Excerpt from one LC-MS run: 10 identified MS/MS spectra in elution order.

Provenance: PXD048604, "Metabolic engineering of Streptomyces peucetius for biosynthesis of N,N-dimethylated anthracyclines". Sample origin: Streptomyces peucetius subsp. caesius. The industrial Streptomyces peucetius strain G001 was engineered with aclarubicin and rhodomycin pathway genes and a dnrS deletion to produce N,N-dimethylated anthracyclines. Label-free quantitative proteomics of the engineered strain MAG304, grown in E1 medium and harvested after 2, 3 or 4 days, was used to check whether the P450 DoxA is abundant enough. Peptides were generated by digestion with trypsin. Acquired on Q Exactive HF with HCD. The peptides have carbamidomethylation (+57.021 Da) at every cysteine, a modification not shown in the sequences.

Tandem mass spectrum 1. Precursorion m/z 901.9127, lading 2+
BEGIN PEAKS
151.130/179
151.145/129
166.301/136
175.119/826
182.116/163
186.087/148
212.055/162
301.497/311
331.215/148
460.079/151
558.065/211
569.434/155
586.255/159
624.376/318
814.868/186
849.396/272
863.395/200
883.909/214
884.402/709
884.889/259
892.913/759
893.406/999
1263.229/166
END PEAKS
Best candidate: QEAEQYADEDHRRR 0.90
From protein: Chaperone protein DnaK (dnaK, A0ABY6IB50)
Annotated peaks:
893.41: precursor-NH3++
175.12: y1+
892.91: precursor-H2O++
624.38: y4+
814.87: b13++
586.26: b5+
331.22: y2+

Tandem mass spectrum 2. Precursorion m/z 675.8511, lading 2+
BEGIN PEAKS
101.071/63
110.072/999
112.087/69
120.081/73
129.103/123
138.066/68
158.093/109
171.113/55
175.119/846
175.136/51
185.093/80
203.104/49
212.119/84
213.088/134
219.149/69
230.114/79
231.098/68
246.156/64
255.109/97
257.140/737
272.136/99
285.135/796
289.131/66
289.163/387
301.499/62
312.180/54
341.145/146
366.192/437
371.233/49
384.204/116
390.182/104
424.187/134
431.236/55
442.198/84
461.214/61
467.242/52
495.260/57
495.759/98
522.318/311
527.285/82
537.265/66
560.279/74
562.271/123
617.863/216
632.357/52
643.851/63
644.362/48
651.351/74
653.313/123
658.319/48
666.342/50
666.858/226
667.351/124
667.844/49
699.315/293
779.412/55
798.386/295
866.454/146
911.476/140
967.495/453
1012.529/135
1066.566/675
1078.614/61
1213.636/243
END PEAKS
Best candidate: HFVTSQEPIHR 0.99
From protein: Uricase (pucL, A0ABY6IEH8)
Annotated peaks:
110.07: imm(H)
175.12: y1+
285.14: b2+
257.14: a2+
1066.57: y9+
967.50: y8+
366.19: b3-H2O+
522.32: y4+
1213.64: y10+
866.45: y7+
384.20: b3+
158.09: y1-NH3+
651.35: y5+
120.08: imm(F)
112.09: imm(R-NH3)
101.07: imm(Q)
779.41: y6+
312.18: y2+
467.24: b4-H2O+

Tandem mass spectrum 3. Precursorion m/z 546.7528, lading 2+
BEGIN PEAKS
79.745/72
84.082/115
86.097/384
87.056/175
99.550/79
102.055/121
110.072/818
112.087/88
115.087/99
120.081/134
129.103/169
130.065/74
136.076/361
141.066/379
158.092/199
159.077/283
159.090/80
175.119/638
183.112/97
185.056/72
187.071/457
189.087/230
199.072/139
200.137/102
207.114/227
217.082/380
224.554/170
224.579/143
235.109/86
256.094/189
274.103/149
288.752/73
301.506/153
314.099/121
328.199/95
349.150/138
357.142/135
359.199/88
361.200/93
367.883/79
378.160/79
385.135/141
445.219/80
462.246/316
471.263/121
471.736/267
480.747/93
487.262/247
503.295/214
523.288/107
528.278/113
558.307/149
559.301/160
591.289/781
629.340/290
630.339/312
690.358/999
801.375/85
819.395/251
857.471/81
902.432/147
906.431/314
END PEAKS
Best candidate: ADSEVETWR 0.99
From protein: Pyruvate dehydrogenase (Acetyl-transferring) E1 component subunit alpha (pdhA, A0ABY6IHU1)
Annotated peaks:
690.36: y5+
591.29: y4+
175.12: y1+
187.07: b2+
462.25: y3+
906.43: y7+
159.08: a2+
819.40: y6+
158.09: y1-NH3+
256.09: b3-H2O+
274.10: b3+
385.14: b4-H2O+
102.06: imm(E)
361.20: y2+
112.09: imm(R-NH3)
159.09: imm(W)
445.22: y3-NH3+

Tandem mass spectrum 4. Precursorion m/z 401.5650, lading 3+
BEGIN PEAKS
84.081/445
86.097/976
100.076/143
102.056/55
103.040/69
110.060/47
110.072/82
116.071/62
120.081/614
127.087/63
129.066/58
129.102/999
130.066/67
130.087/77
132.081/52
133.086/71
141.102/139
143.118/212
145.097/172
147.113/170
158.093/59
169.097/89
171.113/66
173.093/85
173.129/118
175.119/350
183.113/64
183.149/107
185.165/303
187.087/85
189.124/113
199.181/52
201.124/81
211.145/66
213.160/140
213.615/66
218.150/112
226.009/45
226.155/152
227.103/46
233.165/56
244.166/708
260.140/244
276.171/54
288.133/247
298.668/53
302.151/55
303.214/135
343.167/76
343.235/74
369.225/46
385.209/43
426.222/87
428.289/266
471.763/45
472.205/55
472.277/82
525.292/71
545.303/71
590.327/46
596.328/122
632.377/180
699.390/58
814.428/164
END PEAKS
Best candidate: IFKDAGVEVPK 0.99
Annotated peaks:
129.10: y1-H2O+
86.10: imm(L/I)
244.17: y2+
120.08: imm(F)
84.08: imm(K-NH3)
147.11: y1+
814.43: y8+
226.16: y2-H2O+
472.28: y4+
130.09: y1-NH3+
343.24: y3+
545.30: y10++
233.17: a2+
102.06: imm(E)
471.76: y9++
385.21: int. GVEV

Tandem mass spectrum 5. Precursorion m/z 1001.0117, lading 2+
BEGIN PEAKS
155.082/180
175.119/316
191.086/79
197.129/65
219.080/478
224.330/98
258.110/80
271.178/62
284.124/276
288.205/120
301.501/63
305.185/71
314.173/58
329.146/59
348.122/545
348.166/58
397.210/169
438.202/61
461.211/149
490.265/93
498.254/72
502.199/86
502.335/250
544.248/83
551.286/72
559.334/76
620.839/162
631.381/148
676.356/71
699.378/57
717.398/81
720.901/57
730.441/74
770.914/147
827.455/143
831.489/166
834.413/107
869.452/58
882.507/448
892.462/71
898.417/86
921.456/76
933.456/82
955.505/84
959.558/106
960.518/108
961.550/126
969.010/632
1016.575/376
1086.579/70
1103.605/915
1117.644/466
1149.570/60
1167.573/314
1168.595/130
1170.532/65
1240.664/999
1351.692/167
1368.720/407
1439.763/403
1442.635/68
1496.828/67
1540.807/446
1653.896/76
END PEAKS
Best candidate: M[Oxidation]AEITAQHSGQTVETIIR 0.99
From protein: ATP-dependent Clp protease proteolytic subunit (clpP, A0ABY6IHH4)
Annotated peaks:
1240.66: y11+
1103.61: y10+
969.01: precursor-CH4SO++
348.12: b3+
219.08: b2+
1540.81: y14+
1368.72: y12+
1439.76: y13+
1016.58: y9+
175.12: y1+
284.12: b3-CH4SO+
502.34: y4+
155.08: b2-CH4SO+
397.21: b4-CH4SO+
1351.69: y12-NH3+
831.49: y7+
620.84: y11++
461.21: b4+
631.38: y5+
770.91: y14++
827.46: y15++
288.21: y2+
834.41: b8-CH4SO+
959.56: y8+
898.42: b8+
544.25: b5-H2O+
191.09: a2+
1653.90: y15+
730.44: y6+
498.25: b5-CH4SO+
676.36: y12-NH3++
1086.58: y10-NH3+
1170.53: b11+
271.18: y2-NH3+
314.17: int. AEI

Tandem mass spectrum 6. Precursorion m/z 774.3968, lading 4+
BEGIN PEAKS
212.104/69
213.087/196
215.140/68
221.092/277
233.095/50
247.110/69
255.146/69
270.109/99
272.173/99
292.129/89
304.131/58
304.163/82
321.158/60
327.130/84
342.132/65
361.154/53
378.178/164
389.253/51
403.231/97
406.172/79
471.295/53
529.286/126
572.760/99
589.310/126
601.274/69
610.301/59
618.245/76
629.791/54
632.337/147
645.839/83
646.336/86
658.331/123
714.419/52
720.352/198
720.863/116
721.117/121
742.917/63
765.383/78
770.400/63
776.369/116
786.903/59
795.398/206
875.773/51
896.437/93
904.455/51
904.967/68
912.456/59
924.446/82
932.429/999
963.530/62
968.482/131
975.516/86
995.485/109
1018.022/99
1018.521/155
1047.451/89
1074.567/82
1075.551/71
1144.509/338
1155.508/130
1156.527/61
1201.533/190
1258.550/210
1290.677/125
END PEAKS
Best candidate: TLKQDETMLVQSGRPVGVMQTHEWAPR 0.90
From protein: Urocanate hydratase (hutU, A0ABY6I677)
Annotated peaks:
795.40: y6+
1018.52: y18++ isotope
968.48: y17++
529.29: y4+
658.33: y5+
721.12: y25++++ isotope
720.86: y25++++
1018.02: y18++
272.17: y2+
896.44: y7+
1074.57: y19++
255.15: y2-NH3+
215.14: b2+
321.16: y5-NH3++
471.30: b4+
904.46: y16++
Probably mixed in: YGAGGPDPDMWVER [z=2] - b2+ 221.09, b3+ 292.13, y2+ 304.16, y3+ 403.23, b5+ 406.17, y4+ 589.31, y5+ 720.35, y7+ 932.43, y9+ 1144.51, y10+ 1201.53, y11+ 1258.55

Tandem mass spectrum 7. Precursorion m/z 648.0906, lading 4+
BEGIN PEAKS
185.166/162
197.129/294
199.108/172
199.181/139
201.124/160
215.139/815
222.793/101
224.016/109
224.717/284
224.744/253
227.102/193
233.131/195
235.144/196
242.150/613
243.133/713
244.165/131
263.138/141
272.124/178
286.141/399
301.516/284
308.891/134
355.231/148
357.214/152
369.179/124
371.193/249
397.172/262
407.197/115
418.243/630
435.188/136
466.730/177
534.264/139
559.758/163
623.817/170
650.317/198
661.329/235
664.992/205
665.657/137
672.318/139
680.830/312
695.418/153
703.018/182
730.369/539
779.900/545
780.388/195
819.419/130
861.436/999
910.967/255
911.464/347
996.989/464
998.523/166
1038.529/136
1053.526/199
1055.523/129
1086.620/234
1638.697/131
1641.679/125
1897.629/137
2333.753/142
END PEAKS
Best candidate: AGILEIGDVYVVNKADRDGADATAR 0.99
From protein: Methylmalonyl Co-A mutase-associated GTPase MeaB (meaB, A0ABY6II47)
Annotated peaks:
861.44: y16++
418.24: y4+
242.15: b3+
779.90: y15++
730.37: y14++
996.99: y19++
286.14: int. IGD
911.46: y17++ isotope
680.83: y13++
910.97: y17++
661.33: y7+
664.99: y19+++
1053.53: y20++
272.12: int. GDV
466.73: y9++
623.82: y12++
559.76: y11++
355.23: b4+
672.32: y13-NH3++
435.19: int. GDVY

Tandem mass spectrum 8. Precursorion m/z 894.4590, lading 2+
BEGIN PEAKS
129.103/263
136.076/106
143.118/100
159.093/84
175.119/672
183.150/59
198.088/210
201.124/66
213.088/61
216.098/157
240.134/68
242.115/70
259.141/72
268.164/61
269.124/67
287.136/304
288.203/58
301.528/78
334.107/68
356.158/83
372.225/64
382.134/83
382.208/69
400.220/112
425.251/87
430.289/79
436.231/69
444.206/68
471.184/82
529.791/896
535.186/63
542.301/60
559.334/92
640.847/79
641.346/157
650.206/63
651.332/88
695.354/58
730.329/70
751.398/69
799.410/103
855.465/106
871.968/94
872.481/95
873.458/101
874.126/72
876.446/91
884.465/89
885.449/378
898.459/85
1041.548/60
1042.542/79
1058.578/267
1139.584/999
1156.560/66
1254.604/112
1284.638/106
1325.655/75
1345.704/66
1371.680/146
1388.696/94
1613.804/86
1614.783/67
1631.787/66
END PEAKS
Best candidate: GSAALSGADWALEEVRR 0.99
From protein: Oxidoreductase (OGH68_20110, A0ABY6IA00)
Annotated peaks:
529.79: y8++
175.12: y1+
885.45: precursor-H2O++
287.14: b4+
1058.58: y8+
198.09: b3-H2O+
216.10: b3+
1371.68: y12-NH3+
400.22: b5+
1284.64: y11-NH3+
855.47: y7-NH3+
1388.70: y12+
559.33: y4+
651.33: y11++
1613.80: b16+
159.09: imm(W)
430.29: y3+
259.14: a4+
730.33: b9+
751.40: y13++
382.21: b5-H2O+
269.12: b4-H2O+
201.12: int. LS
372.23: a5+
542.30: y4-NH3+
1041.55: y8-NH3+

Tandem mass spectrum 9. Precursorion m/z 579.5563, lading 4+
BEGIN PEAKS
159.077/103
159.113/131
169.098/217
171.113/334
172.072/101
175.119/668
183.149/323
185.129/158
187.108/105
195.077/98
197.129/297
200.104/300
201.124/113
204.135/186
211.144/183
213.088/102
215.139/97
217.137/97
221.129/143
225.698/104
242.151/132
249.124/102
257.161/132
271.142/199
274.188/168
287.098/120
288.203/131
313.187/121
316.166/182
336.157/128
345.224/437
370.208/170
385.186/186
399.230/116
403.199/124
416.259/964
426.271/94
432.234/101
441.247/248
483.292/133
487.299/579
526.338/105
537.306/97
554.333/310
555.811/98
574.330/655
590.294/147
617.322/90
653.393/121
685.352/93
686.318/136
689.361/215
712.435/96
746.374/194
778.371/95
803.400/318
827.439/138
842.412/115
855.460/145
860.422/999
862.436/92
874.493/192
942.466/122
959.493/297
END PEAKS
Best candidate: AVAQALVDSPAFSVVGGGDSAAAVR 0.99
Annotated peaks:
860.42: y10+
416.26: y4+
175.12: y1+
574.33: y6+
487.30: y5+
345.22: y3+
171.11: b2+
803.40: y9+
554.33: b6+
200.10: int. AQ
959.49: y11+
441.25: b5+
169.10: int. PA
689.36: y7+
271.14: int. AQA
746.37: y8+
316.17: int. PAF
370.21: b4+
274.19: y2+
185.13: int. AL
855.46: b9+
242.15: b3+
257.16: y2-NH3+
159.11: int. SV-CO
403.20: int. SPAF
942.47: y11-NH3+
653.39: b7+
313.19: int. QAL
287.10: int. GGGD
399.23: y4-NH3+
842.41: y10-H2O+
187.11: int. SV
526.34: a6+
159.08: int. SA
172.07: int. GGG
537.31: b6-NH3+

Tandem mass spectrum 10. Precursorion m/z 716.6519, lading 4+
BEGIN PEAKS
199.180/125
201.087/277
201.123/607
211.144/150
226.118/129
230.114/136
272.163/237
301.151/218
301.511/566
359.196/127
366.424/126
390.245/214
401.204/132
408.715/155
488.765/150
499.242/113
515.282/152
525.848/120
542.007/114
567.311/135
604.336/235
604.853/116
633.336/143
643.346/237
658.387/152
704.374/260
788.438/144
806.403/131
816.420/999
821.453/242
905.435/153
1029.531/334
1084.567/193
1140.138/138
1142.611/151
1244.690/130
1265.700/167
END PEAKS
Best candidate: SLAELAAVMERLPQVLINVPDVDKSR 0.90
Annotated peaks:
816.42: y7+
201.12: b2+
1029.53: y9+
201.09: int. AE
272.16: b3+
604.34: y5+
390.25: y3+
408.72: y7++
1142.61: y10+
211.14: int. LP
1140.14: y20++
567.31: b6-H2O+
401.20: b4+
226.12: int. PQ